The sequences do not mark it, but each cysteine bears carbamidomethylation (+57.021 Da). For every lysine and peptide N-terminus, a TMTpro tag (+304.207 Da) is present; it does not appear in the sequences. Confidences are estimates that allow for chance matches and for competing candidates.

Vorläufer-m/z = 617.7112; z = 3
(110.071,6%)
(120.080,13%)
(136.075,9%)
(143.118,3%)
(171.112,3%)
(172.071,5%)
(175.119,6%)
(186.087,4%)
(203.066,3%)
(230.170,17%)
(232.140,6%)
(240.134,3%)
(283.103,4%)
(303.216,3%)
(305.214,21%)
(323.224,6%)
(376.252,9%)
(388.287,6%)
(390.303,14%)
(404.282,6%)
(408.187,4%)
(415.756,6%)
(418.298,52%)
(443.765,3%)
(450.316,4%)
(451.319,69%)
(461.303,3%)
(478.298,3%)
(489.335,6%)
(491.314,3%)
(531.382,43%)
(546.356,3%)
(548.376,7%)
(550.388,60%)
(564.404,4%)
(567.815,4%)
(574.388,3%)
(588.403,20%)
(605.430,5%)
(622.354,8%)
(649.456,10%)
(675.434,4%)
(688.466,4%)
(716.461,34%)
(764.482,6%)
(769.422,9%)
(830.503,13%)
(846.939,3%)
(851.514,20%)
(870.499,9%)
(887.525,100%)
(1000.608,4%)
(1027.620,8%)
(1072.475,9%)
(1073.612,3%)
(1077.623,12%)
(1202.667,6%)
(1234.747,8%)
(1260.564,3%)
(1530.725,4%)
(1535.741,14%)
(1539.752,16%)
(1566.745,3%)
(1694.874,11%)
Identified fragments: y(1) at 451.319; y(2) at 550.388; y(3) at 649.456; y(4) at 764.482; y(5) at 851.514; b(1) at 418.298; b(2) at 531.382; b(3) at 588.403; b(4) at 716.461; b(5) at 830.503; b(6) at 887.525; b(7) at 1000.608; b(9) at 1202.667; b(6)-NH3 at 870.499; a(1) at 390.303; a(4) at 688.466; LG-CO internal at 143.118; LG internal at 171.112; NG internal at 172.071; GQ internal at 186.087; SD internal at 203.066; intact tag at 305.214
Best hit: ILGQNGISDVVK
Probability correct: 0.99
Runners-up: none found
Elemental formula: C70[13C]14H145N17[15N]4O24 | Mass error: -0.3 ppm | Intensity explained: 65% | Bond coverage: 11 of 11 | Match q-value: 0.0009 | Protein match: L-lactate dehydrogenase A chain (Ldha, P06151) | Organism: Mus musculus | Specificity: one end was not made by the enzyme | Stretches of unproven order: none

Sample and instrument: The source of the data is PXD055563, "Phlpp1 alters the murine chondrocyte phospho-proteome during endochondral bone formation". Derived from Mus musculus. Conditions of this sample: material: chondrocytes; extract: total protein (unenriched); fraction: 02. The sample was digested using trypsin. Tandem mass spectra were obtained on Orbitrap Fusion Lumos.